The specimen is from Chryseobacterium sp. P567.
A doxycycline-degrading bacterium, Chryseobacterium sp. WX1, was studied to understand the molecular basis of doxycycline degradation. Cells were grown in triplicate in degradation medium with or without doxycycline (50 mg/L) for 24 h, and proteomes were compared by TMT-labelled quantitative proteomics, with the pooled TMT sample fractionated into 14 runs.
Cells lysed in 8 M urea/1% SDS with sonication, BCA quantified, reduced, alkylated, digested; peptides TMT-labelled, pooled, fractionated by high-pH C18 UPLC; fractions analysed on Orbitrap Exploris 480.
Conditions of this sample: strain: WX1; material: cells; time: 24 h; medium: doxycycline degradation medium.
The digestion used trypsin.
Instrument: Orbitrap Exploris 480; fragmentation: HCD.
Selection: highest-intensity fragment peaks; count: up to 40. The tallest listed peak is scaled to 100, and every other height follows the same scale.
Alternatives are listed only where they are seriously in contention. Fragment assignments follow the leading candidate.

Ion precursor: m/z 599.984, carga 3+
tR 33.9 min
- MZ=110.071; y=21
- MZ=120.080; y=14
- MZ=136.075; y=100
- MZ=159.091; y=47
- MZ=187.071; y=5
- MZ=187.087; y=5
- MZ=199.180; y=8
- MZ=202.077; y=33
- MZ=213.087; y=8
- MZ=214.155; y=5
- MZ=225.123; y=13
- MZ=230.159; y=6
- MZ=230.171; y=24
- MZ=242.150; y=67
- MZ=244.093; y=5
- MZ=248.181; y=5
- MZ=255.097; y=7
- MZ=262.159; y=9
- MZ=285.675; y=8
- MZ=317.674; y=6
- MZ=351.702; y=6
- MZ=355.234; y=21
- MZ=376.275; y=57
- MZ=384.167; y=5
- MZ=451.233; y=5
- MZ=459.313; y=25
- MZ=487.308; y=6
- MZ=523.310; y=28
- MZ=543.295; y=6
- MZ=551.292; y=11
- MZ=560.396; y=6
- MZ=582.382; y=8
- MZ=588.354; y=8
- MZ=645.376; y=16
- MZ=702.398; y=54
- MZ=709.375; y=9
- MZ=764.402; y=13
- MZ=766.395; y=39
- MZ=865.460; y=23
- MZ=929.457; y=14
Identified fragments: 376.28 is y1 +K[TMT6plex], 523.31 is y2 +M[Oxidation], 262.16 is y2++, 709.38 is y4 +GE, 766.40 is y5 +G, 929.46 is y6 +Y, 242.15 is b2 +LQ, 355.23 is b3 +I, 459.31 is y2-CH4SO, 230.16 is y2-CH4SO++, 588.35 is y3-CH4SO, 317.67 is y3-H2O++, 645.38 is y4-CH4SO, 702.40 is y5-CH4SO, 865.46 is y6-CH4SO, 225.12 is b2-NH3, 214.16 is a2, 187.07 is int(GE), 244.09 is int(GGE), 136.08 is imm Y, 159.09 is imm W, 230.17 is whole tag
Likeliest peptide: LQIIGGTWYGGEM[Oxidation]K[TMT6plex]
Confidence in the match: 99%
Also possible: none
PTMs: oxidation on M13 and a TMT 6/10/11-plex tag on K14
Elemental formula: C79[13C]4H129N18[15N]O23S
Monoisotopic mass: 1796.9334 Da
Matched intensity: 77%
Backbone bonds with an ion: 7 of 13
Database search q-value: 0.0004
Residues the ladder does not order: L1-Q2, I4-W8, G11-E12